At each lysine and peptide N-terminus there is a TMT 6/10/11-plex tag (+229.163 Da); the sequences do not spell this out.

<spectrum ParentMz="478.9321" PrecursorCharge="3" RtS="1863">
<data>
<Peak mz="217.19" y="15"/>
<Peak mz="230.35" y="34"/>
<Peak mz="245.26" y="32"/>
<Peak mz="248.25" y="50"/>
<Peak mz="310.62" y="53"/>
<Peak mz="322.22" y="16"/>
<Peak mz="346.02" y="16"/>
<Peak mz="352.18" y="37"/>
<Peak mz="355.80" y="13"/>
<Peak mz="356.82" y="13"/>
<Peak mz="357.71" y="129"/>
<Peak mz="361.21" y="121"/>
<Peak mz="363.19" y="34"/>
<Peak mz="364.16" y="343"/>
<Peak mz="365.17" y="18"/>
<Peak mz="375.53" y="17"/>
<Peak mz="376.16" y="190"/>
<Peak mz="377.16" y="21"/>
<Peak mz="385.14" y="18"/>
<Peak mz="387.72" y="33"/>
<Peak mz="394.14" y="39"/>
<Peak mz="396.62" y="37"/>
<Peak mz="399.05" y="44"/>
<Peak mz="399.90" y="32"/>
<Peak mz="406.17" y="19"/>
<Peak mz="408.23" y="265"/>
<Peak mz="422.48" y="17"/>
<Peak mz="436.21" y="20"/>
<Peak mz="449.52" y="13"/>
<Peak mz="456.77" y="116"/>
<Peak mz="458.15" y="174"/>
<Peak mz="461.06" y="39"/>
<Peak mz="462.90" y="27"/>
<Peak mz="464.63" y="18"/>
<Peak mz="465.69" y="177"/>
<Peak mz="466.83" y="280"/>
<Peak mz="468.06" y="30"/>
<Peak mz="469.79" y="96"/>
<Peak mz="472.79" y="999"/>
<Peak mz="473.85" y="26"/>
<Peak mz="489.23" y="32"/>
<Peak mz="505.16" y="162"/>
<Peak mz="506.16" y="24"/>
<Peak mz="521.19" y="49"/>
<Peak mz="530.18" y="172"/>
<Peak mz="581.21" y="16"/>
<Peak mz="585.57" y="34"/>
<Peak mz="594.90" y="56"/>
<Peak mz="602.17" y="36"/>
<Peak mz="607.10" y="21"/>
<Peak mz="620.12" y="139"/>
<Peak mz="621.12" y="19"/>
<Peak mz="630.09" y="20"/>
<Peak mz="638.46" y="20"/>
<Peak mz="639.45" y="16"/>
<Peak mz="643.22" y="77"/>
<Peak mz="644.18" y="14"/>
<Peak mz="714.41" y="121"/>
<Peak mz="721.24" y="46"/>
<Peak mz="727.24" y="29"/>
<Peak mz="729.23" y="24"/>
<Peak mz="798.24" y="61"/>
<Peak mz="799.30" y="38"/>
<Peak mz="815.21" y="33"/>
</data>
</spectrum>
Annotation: 376.16 -> y1 +K, 505.16 -> y2 +E, 620.12 -> y3 +D, 721.24 -> y4 +T, 361.21 -> y4 2+, 396.62 -> y5 2+ +A, 489.23 -> y7 2+ +GQ, 458.15 -> b2 +VE, 643.22 -> b4 +GQ, 714.41 -> b5 +A, 357.71 -> b5 2+, 408.23 -> b6 2+ +T, 465.69 -> b7 2+ +D, 530.18 -> b8 2+ +E, 602.17 -> y3-H2O, 456.77 -> b7-H2O 2+, 472.79 -> prec-H2O 3+, 377.16 -> y1 iso1, 506.16 -> y2 iso1, 621.12 -> y3 iso1, 644.18 -> b4 iso1
Proposed peptide: VEGQATDEK, probability 99%
Modified residues: only the fixed ones
Chemical formula: C55[13C]8H105N13[15N]2O22
Backbone bonds with an ion: 6 of 8
Source protein: SWI/SNF complex subunit SMARCC2 (SMARCC2, Q8TAQ2)
Protein positions: 761-769
Order not shown by the fragments: V1-E2, G3-Q4

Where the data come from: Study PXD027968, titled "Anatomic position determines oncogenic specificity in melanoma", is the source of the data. The origin of the sample is Homo sapiens. Experimental condition: strain: WM3918; material: melanoma cells; genotype: CRKL overexpression; extract: anti-V5 immunoprecipitation; multiplexed groups: V5-tagged CRKL bait (6 replicates) and untagged CRKL control (5 replicates). The proteins underwent trypsin digestion. The fragmentation method was CID, and the measurements were made on Orbitrap Fusion Lumos. Low-resolution MS/MS; allow 0.5 m/z on fragment masses.